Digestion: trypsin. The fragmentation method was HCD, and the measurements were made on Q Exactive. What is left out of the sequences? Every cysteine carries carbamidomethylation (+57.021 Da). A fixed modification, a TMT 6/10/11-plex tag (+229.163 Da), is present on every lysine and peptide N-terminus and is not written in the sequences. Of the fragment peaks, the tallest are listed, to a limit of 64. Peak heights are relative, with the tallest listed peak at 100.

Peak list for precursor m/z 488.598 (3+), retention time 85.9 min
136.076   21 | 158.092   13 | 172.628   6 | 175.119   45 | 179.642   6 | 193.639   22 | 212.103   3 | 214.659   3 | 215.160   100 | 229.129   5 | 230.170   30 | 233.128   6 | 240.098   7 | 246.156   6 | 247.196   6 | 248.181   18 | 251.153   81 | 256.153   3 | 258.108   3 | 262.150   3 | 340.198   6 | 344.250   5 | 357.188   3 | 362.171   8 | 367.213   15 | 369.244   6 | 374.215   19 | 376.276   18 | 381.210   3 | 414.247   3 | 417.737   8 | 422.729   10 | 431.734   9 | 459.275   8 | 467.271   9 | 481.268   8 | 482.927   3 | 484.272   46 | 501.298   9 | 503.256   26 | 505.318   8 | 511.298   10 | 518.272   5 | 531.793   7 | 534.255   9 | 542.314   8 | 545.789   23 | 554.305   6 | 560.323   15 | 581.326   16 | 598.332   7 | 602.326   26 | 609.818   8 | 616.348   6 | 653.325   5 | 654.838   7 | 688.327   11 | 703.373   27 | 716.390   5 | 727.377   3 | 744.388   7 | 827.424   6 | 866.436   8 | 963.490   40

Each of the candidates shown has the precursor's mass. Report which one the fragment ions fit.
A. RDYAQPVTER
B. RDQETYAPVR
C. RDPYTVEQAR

C

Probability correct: 99%
Peaks accounted for: 251.153 -> b2 2+, 484.272 -> b2-NH3, 175.119 -> y1, 963.490 -> y8, 230.170 -> whole tag, 703.373 -> y6, 602.326 -> y5, 503.256 -> y4, 545.789 -> b7 2+, 193.639 -> b1 2+, 136.076 -> immonium Y, 374.215 -> y3, 581.326 -> b3-NH3, 158.092 -> y1-NH3, 422.729 -> b5-H2O 2+, 431.734 -> b5 2+, 501.298 -> b2, 481.268 -> b6 2+, 609.818 -> b8 2+, 866.436 -> y7, 362.171 -> internal PYT, 744.388 -> b4-NH3, 240.098 -> internal EQ-H2O, 246.156 -> y2, 229.129 -> y2-NH3, 258.108 -> internal EQ, 381.210 -> b4 2+, 357.188 -> y3-NH3, 482.927 -> parent-NH3 3+